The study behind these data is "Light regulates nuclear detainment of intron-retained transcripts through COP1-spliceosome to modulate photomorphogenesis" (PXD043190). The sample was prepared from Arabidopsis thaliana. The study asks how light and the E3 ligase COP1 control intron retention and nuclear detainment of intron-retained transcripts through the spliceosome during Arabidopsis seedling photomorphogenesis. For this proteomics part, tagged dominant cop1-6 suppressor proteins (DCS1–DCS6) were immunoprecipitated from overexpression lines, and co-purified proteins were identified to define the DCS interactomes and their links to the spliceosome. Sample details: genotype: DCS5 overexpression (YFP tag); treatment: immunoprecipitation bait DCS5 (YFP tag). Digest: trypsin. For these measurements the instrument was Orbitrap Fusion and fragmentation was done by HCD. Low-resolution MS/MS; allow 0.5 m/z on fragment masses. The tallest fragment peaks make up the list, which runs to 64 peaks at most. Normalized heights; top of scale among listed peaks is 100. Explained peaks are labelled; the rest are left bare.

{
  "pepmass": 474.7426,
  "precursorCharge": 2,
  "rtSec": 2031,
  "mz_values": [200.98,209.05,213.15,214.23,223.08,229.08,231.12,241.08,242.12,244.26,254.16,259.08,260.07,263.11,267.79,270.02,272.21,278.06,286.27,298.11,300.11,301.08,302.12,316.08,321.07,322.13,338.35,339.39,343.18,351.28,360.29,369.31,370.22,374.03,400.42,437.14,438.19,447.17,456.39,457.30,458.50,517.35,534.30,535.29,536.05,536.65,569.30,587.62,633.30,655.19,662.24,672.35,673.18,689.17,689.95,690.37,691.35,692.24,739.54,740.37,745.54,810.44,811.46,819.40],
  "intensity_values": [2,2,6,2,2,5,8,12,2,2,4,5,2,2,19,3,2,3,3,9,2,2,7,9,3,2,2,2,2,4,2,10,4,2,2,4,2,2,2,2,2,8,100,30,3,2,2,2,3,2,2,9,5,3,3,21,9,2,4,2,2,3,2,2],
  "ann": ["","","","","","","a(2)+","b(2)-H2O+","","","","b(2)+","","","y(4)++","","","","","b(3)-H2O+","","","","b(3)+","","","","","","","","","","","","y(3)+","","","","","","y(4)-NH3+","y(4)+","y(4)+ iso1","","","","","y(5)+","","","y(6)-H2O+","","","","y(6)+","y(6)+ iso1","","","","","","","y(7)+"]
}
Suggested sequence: EEGVPVYR - 99%
PTMs: none
Precursor mass error: -0.6 ppm
Intensity explained: 65%
Observed mass: 947.471 Da
Order not shown by the fragments: V6-R8